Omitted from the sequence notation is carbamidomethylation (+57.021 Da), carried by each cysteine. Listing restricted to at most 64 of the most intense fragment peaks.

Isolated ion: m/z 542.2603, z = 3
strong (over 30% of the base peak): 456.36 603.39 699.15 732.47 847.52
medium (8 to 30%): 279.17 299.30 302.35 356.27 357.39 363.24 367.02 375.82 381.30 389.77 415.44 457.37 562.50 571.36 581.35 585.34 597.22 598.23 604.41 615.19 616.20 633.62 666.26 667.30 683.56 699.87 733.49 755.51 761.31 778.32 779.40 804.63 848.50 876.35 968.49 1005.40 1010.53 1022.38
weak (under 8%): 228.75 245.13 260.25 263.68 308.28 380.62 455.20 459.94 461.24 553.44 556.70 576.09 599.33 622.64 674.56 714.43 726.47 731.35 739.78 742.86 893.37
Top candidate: QDHYAYDEFPVLK
Reliability: 99%
Explained intensity: 61%
Precursor neutral mass: 1623.759 Da
Ion assignments: y2 = 260.25; y4 = 456.36; y4 2+ = 228.75; y5 = 603.39; y5 2+ = 302.35; y6 = 732.47; y6 2+ = 367.02; y7 = 847.52; y8 = 1010.53; b5 = 615.19; b5 2+ = 308.28; b6 = 778.32; b6 2+ = 389.77; b7 = 893.37; b8 = 1022.38; b11 2+ = 683.56; y6-H2O = 714.43; y7-H2O 2+ = 415.44; b3-H2O = 363.24; b5-H2O = 597.22; b5-NH3 = 598.23; b9 2+ or y5-H2O = 585.34; y4 13C = 457.37; b5-NH3 13C = 599.33; y5 13C = 604.41; b5 13C = 616.20; y6 13C = 733.49; b6 13C = 779.40; y7 13C = 848.50

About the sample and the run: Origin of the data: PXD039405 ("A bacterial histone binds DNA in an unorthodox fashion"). enzyme=trypsin. The method of fragmentation was CID. Fragment tolerance: 0.5 m/z.